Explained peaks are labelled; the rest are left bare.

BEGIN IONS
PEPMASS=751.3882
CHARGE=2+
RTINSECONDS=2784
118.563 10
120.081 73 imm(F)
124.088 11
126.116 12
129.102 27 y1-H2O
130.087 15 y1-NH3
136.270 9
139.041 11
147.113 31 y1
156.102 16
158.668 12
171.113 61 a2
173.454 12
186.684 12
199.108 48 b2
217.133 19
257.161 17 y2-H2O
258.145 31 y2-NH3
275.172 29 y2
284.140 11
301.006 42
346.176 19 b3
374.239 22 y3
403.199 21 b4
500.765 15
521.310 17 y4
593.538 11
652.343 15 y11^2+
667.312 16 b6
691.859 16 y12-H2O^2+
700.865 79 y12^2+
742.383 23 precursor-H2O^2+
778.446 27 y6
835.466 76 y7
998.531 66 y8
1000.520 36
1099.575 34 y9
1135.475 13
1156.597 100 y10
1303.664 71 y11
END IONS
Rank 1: TPFGTYGGK(lac)FVQK
Match confidence: fairly confident, 90%
Other contenders: none
Mods: lactylation on K9; Chemical formula: C71H104N16O20; Calculated mass: 1500.7613 Da; Mass error: +0.4 ppm; From protein: 3-ketoacyl-CoA thiolase, mitochondrial (LOC113207220, A0A6J1SEL8); Residues whose order the peaks leave open: G8-K9

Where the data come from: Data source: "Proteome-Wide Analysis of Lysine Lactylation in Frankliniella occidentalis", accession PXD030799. The sample analysed here came from Frankliniella sp. BIOUG14947-G11. Survey of lysine lactylation across the proteome of the western flower thrips, a vector of plant viruses. Whole thrips proteins were digested and lactylated peptides were enriched with an anti-lactyllysine antibody; there are no experimental groups. The sample: material: whole insect; extract: anti-lactyllysine immunoaffinity enrichment. Enzymatic digestion was performed using trypsin. These are HCD spectra acquired on Q Exactive HF.